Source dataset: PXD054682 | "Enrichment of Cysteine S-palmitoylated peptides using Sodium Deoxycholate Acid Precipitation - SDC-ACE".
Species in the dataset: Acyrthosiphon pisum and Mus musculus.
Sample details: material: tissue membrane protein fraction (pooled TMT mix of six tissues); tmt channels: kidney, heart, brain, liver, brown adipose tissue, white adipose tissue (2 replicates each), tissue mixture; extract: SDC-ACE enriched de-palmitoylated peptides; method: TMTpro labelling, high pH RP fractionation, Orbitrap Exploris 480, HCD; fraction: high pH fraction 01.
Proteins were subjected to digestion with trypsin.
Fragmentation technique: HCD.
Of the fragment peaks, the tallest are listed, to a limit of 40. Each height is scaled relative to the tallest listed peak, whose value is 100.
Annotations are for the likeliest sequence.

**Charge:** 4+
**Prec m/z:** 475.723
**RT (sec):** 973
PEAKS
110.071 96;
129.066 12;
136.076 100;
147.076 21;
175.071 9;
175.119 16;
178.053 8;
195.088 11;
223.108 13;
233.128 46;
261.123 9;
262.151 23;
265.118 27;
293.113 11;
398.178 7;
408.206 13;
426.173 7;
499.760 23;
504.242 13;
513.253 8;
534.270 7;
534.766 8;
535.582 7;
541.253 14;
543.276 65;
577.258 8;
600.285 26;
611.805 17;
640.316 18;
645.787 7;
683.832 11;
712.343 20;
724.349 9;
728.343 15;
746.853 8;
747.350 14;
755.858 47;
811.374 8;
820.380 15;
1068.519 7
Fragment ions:
  175.12 y1+
  262.15 y2+
  499.76 y9++
  543.28 y10++
  611.81 y11++
  408.21 y11+++
  640.32 y12++
  683.83 y13++
  712.34 y14++
  755.86 y15++
  504.24 y15+++
  820.38 y16++
  261.12 b2+
  724.35 y6-NH3+
  1068.52 y10-NH3+
  534.27 y10-H2O++
  534.77 y10-NH3++
  746.85 y15-H2O++
  747.35 y15-NH3++
  811.37 y16-H2O++
  233.13 a2+
  147.08 internal SS-CO
  175.07 internal SS
  195.09 internal GH
  265.12 internal YE-CO
  293.11 internal YE
  110.07 H immonium
  136.08 Y immonium
Proposed peptide: PYESGSGHSSGLGHRESR
Assignment confidence: high, 99%
Molecular formula: C77H118N28O29
Monoisotopic mass: 1898.8619 Da
Intensity explained: 83%
From protein: Hornerin (HRNR, Q86YZ3)
Species: Homo sapiens
Precursor neutral mass: 1898.863 Da
Peptide ends: one end was not made by the enzyme
Stretches of unproven order: P1-Y2, S10-E16